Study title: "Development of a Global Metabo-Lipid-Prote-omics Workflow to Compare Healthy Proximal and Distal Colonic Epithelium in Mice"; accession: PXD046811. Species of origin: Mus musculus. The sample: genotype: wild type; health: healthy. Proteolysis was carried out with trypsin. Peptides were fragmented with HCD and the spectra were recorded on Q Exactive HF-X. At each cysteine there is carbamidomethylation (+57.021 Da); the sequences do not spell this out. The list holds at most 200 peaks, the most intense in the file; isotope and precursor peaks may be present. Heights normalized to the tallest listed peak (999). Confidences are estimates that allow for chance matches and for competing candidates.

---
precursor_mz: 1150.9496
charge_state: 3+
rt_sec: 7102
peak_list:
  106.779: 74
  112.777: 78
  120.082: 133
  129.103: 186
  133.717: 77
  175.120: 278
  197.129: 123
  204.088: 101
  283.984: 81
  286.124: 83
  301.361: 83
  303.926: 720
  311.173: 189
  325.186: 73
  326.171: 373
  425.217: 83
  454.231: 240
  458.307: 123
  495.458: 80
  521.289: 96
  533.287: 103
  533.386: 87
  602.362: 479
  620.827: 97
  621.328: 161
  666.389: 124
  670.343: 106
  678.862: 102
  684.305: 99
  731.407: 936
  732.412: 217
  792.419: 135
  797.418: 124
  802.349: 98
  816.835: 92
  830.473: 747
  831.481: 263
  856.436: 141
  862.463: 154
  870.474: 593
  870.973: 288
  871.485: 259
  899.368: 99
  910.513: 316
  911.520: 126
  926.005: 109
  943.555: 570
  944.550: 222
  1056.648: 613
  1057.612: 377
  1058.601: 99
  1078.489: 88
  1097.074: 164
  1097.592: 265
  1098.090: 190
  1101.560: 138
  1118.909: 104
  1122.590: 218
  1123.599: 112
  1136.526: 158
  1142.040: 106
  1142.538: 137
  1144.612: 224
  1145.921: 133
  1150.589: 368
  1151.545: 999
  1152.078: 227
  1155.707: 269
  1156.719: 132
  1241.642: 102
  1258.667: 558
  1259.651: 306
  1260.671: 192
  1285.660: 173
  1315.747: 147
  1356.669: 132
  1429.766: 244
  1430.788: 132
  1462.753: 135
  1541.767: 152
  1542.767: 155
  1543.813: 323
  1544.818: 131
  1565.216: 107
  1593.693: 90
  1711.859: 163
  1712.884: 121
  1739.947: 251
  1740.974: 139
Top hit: KPVNVQMLFSNPLDQPVNNCVLLVEGSGLLR
Confidence: 99%
Lower-ranked matches: -
Modified residues: only the fixed ones | Monoisotopic mass: 3449.8163 Da | Intensity explained: 55% | Cleavages seen: 18 of 30
Fragment assignments:
175.120: y1
458.307: y4
602.362: y6
731.407: y7
830.473: y8
943.555: y9
1056.648: y10
1155.707: y11
1315.747: y12
1429.766: y13
1543.813: y14
1739.947: y16
870.474: y16^2+
1097.074: y20^2+
666.389: b6
797.418: b7
910.513: b8
1144.612: b10
1258.667: b11
792.419: b14^2+
1711.859: b15
856.436: b15^2+
926.005: y17-17^2+
325.186: b6-17^2+
1241.642: b11-17
620.827: b11-18^2+
621.328: b11-17^2+
197.129: int(PV)
311.173: int(PVN)
326.171: int(PLD)
454.231: int(PLDQ)
120.082: immonium F
732.412: y7 M+1
831.481: y8 M+1
870.973: y16^2+ M+1
911.520: b8 M+1
944.550: y9 M+1
1156.719: y11 M+1
1544.818: y14 M+1